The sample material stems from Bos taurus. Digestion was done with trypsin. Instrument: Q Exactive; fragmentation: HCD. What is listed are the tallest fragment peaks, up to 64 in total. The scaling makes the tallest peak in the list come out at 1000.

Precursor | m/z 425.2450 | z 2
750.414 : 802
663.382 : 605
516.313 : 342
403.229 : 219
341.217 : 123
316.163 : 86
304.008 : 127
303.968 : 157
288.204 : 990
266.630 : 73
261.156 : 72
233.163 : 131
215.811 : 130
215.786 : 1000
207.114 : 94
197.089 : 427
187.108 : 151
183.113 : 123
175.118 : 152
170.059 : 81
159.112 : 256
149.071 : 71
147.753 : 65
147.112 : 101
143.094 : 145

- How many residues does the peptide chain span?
  The peptide has 7 residues.

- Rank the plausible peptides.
  VSFLDLR - probable; VSFLDIR - unlikely
The I/L forms fit the peaks equally well.

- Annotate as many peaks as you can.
  y(2): 288.204
y(6): 750.414
y(5): 663.382
y(4): 516.313
a(2): 159.112
y(3): 403.229
y(1): 175.118
b(2): 187.108
b(3)-H2O: 316.163

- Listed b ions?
  b2.

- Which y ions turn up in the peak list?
  y1, y2, y3, y4, y5 and y6.